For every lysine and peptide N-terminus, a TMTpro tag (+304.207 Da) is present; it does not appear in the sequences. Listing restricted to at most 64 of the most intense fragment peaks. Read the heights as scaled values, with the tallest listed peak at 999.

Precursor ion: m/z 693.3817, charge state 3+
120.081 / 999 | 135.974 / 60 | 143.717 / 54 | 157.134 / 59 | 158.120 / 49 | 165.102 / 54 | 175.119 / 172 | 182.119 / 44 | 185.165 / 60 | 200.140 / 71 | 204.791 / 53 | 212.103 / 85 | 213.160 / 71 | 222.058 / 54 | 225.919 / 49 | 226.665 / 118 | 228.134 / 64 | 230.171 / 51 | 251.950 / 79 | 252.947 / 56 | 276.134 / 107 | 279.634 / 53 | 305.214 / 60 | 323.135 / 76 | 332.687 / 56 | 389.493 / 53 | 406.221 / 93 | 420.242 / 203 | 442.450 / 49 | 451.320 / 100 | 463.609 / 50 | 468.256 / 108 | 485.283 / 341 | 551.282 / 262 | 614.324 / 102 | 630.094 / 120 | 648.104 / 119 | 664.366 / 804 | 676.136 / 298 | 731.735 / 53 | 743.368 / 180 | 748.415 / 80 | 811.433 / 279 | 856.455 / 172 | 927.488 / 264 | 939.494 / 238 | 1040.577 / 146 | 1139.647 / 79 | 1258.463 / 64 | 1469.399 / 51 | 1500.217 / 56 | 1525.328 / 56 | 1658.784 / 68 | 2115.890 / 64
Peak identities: 175.119 y1 +R, 485.283 y4 +PNV, 614.324 y5 +E, 743.368 y6 +E, 856.455 y7 +L, 927.488 y8 +A, 1040.577 y9 +L, 1139.647 y10 +V, 420.242 b1 +D, 551.282 b2 +M, 664.366 b3 +L, 811.433 b4 +F, 939.494 b5 +Q, 468.256 y4-NH3, 185.165 int. VL-CO, 200.140 int. QV-CO, 212.103 int. PN, 213.160 int. VL, 228.134 int. QV, 276.134 int. FQ, 120.081 immonium F, 305.214 intact tag
Rank 1: DMLFQVLALEEPNVR 0.99
Modifications: only the fixed ones; Chemical formula: C87[13C]7H153N21[15N]2O27S; Matched intensity: 68%; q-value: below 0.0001; Organism: Homo sapiens; Precursor neutral mass: 2077.123 Da

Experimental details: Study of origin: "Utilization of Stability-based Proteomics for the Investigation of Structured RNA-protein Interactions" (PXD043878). The sample analysed here came from Homo sapiens. Sample conditions: strain: LNCaP; material: nuclear lysate. Digestion: trypsin. Setup: Orbitrap Exploris 480, HCD.